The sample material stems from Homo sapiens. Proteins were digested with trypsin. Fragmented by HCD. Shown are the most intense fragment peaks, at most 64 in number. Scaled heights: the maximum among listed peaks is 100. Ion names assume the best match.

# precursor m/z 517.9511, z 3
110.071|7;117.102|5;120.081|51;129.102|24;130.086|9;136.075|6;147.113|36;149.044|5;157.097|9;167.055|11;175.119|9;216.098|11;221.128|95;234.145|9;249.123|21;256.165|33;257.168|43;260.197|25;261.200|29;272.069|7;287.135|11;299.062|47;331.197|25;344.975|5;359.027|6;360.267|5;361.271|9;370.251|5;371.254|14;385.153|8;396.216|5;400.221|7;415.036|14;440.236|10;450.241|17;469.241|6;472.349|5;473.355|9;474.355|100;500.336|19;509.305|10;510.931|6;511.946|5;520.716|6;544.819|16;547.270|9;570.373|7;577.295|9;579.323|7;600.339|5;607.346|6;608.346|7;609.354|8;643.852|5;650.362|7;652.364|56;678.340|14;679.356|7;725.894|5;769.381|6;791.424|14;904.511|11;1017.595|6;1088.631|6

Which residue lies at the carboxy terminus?
That is arginine (R).

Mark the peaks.
imm H 110.071
imm F 120.081
y_1 175.119
a_2 221.128
b_2 249.123
internal SQA 287.135
y_6^2 396.216
internal SQAL 400.221
y_3 440.236
y_8^2 509.305
p-H2O^3 511.946
y_9^2 544.819
y_4 577.295
y_10-NH3^2 600.339
y_11-NH3^2 643.852
y_11^2 652.364
y_5 678.340
y_12^2 725.894
y_6 791.424
y_7 904.511
y_8 1017.595
y_9 1088.631

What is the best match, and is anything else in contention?
- TFSQALLLTHHQR: 99%

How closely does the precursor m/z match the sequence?
A theoretical m/z of 517.9512 puts the error at -0.2 ppm.

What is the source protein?
Zinc finger and SCAN domain-containing protein 26 (ZSCAN26, Q16670), residues 374 to 386.